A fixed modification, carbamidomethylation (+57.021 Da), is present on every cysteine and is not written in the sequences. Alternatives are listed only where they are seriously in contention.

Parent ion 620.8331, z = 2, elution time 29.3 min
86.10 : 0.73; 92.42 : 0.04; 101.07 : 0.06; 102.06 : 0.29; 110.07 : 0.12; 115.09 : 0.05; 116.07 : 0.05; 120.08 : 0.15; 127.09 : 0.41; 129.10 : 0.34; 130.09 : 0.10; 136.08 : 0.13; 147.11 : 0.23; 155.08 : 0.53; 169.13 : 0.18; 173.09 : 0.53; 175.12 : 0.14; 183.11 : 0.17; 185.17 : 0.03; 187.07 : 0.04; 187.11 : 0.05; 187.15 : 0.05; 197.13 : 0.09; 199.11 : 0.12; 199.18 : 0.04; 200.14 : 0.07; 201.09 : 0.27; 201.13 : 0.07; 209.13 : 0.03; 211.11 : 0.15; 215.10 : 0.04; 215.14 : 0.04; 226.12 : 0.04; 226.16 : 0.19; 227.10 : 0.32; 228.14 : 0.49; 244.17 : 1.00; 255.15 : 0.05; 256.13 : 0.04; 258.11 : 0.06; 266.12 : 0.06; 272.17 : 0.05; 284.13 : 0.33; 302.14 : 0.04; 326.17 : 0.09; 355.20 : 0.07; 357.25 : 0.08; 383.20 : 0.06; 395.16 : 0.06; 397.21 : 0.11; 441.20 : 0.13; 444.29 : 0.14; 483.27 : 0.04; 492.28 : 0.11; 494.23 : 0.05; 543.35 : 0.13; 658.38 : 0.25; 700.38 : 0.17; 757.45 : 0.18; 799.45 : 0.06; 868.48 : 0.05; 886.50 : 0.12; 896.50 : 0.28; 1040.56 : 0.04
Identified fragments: {"86.10": "immonium L/I", "102.06": "immonium E", "129.10": "y1-H2O", "130.09": "y1-NH3", "147.11": "y1", "173.09": "a2", "201.09": "b2", "226.16": "y2-H2O", "244.17": "y2", "258.11": "b3", "266.12": "internal EGP-H2O", "284.13": "internal EGP", "302.14": "internal DVS", "326.17": "internal PEV", "357.25": "y3", "383.20": "internal GPEV", "441.20": "internal PEVD", "444.29": "y4", "483.27": "y9-H2O++", "492.28": "y9++", "543.35": "y5", "658.38": "y6", "757.45": "y7", "868.48": "y8-H2O", "886.50": "y8", "1040.56": "y10"}
Leading candidate: AEGPEVDVSLPK
Match confidence: 0.99
Mods: none; Share of listed intensity explained: 54%; Cleavages seen: 10 of 11; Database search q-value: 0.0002; Order not fixed by the main ion series: A1-E2

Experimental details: The study's record names Rattus norvegicus and Cavia porcellus. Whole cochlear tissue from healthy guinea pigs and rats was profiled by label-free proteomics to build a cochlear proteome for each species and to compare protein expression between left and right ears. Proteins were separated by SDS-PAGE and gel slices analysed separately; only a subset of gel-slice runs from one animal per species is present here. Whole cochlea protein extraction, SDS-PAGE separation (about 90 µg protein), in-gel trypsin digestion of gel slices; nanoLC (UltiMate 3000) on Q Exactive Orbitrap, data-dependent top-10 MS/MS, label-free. The sample: run type: fraction series; material: cochlea (whole tissue); health: healthy; extract: SDS-PAGE in-gel trypsin digest; fraction: gel slice 2. Digest: trypsin. Fragmentation: HCD; instrument: Q Exactive.